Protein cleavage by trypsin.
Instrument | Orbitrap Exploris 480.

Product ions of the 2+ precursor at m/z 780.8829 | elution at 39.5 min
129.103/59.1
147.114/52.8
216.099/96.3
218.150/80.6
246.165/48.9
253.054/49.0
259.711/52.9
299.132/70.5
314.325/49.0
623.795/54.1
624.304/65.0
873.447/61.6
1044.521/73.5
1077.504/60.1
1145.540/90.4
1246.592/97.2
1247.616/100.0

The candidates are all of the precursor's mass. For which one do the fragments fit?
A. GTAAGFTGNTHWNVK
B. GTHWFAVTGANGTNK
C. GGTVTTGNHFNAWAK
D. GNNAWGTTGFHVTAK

The answer is GGTVTTGNHFNAWAK, option C. Looking at matched b and y ions, we get 1 for A, 1 for B, 8 for C and 2 for D.

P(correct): 0.99
Peak identities:
| m/z | ion |
|---|---|
| 129.103 | y1-H2O |
| 147.114 | y1 |
| 216.099 | b3 |
| 218.150 | y2 |
| 623.795 | y11 2+ |
| 873.447 | y7 |
| 1044.521 | y9 |
| 1145.540 | y10 |
| 1246.592 | y11 |